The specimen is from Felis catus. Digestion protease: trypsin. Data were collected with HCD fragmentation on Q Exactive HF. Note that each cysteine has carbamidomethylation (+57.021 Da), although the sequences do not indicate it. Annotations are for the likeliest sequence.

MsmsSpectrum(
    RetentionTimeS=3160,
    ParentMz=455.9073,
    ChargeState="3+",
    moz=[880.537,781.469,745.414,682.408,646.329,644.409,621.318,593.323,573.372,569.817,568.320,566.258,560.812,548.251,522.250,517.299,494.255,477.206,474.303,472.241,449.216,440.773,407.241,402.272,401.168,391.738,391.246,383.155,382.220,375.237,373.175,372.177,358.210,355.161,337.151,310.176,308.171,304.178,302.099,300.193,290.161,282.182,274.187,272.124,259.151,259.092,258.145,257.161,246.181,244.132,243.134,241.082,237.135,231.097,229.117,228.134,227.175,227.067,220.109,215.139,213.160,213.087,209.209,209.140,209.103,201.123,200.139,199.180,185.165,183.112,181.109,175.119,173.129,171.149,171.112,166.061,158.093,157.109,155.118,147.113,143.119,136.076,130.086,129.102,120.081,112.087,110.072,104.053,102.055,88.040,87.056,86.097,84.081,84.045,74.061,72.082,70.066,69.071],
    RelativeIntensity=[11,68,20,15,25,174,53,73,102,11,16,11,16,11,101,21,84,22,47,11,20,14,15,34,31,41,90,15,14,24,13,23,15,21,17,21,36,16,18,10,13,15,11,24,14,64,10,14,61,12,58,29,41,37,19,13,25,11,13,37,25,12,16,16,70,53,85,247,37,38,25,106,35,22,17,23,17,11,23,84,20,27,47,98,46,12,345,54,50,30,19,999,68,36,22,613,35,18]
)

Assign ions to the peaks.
{"72.08": "imm V", "522.25": "b4+", "129.10": "y1-H2O+", "147.11": "y1+", "494.26": "a4+", "593.32": "a5+", "84.08": "imm K-NH3", "246.18": "y2+", "104.05": "imm M", "621.32": "b5+", "102.06": "imm E", "130.09": "y1-NH3+", "120.08": "imm F", "84.05": "imm E-H2O", "173.13": "y3++", "402.27": "y4+", "401.17": "internal-VEDG", "88.04": "imm D", "272.12": "internal-DGV", "74.06": "y1++", "517.30": "y5+", "745.41": "y7+", "302.10": "internal-EDG", "304.18": "b2+", "259.15": "y5++", "112.09": "imm R-NH3"}

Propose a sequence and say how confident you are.
1. RFSMVVEDGVVK	0.99
Another precursor seems to contribute: LIEEVHAVVTVR (3+, m/z 455.60): y1+ 175.12, b2+ 227.18, y2+ 274.19, y3+ 375.24, y4+ 474.30, y5+ 573.37, y6+ 644.41, y7+ 781.47, y8+ 880.54